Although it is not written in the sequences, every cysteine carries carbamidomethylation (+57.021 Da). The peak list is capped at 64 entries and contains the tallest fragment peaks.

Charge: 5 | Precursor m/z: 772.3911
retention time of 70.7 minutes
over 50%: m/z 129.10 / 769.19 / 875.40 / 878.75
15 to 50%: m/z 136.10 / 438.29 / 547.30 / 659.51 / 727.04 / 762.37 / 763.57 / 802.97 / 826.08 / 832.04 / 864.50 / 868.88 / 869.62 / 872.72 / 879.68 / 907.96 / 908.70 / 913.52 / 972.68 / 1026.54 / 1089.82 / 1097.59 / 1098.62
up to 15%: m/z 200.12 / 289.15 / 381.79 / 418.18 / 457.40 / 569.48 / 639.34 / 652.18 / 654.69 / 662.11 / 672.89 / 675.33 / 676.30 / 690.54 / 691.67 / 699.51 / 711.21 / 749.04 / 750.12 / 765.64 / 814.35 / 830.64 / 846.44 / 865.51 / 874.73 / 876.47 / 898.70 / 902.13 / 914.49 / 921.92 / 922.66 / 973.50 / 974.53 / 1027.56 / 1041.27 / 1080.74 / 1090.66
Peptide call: DEVERGQVLAKPGSITPHTDFQSEVYVLSKEEGGR
ID confidence: confident, 99%
Modified residues: none; Calculated mass: 3856.9232 Da; Error: -1.0 ppm; Matched intensity: 63%; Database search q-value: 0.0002; From protein: Elongation factor Tu (tuf, A0A147J9N6); Protein positions: 288-322; Measured neutral mass: 3856.919 Da; Order not fixed by the main ion series: D1-Q7, S14-T16, F21-V25, G33-R35
Marked peaks: 878.75 y_24^3, 769.19 precursor-H2O^5, 875.40 y_8, 762.37 y_7, 907.96 b_25^3, 1097.59 b_10, 727.04 y_13^2 or y_19^3, 547.30 y_5, 763.57 y_7 13C, 136.10 imm(Y), 913.52 b_8, 1089.82 y_19^2, 438.29 y_8^2, 972.68 y_17^2, 1026.54 b_9, 864.50 y_15^2, 1098.62 b_10 13C, 974.53 y_9, 675.33 y_6, 381.79 y_7^2, 876.47 y_8 13C, 569.48 y_10^2, 639.34 b_18^3, 914.49 b_8 13C, 921.92 y_16^2, 457.40 b_8^2, 690.54 b_13^2, 814.35 b_7, 289.15 y_3, 1041.27 y_18^2, 846.44 y_23^3, 418.18 y_4, 1027.56 b_9 13C, 662.11 b_12^2

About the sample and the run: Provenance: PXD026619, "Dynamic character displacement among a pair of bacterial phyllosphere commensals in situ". Organisms in this study: Rhizobium sp. Leaf68 and Sphingomonas sp. Leaf257. The digest was prepared with trypsin. Spectra from Orbitrap Fusion, fragmentation method HCD. The fragment scans are low resolution (about ±0.5 m/z).